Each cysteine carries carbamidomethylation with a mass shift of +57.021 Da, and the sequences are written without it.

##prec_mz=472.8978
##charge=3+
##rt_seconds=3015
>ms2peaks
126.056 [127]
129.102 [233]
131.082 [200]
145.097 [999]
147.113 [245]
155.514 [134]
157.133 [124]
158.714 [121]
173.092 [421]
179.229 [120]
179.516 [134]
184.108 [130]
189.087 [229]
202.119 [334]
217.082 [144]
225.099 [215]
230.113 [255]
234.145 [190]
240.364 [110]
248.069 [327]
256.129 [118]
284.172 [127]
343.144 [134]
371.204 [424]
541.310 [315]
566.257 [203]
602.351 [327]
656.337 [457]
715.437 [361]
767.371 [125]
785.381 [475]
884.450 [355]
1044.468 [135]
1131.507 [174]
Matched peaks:
147.113  y1
284.172  y2
371.204  y3
541.310  y5
656.337  y6
785.381  y7
884.450  y8
1131.507  y10
566.257  y10(2+)
173.092  b2
129.102  y1-H2O
767.371  y7-H2O
145.097  a2
225.099  internal SH
248.069  internal SC
Proposed sequence: TAISCVEDGISHK
P(correct): 99%
Other contenders: -
Molecular formula: C58H97N17O22S
Error: +0.1 ppm
Explained intensity: 60%
Cleavages seen: 9 of 12
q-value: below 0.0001
Source protein: Actin-related protein 8 (LOC113494418, A0A7E5VJS1)
Taxon: Trichoplusia ni
Neutral mass: 1415.672 Da

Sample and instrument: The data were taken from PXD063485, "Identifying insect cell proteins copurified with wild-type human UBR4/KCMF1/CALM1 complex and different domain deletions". In terms of species, the sample is from Trichoplusia ni. Recorded for this sample: strain: High Five cells; material: purified recombinant human UBR4/KCMF1/CALM1 complex with copurified insect proteins; extract: HisTrap affinity and size-exclusion purification. Enzyme used for proteolysis: trypsin. Instrument: Orbitrap Exploris 480; fragmentation: HCD.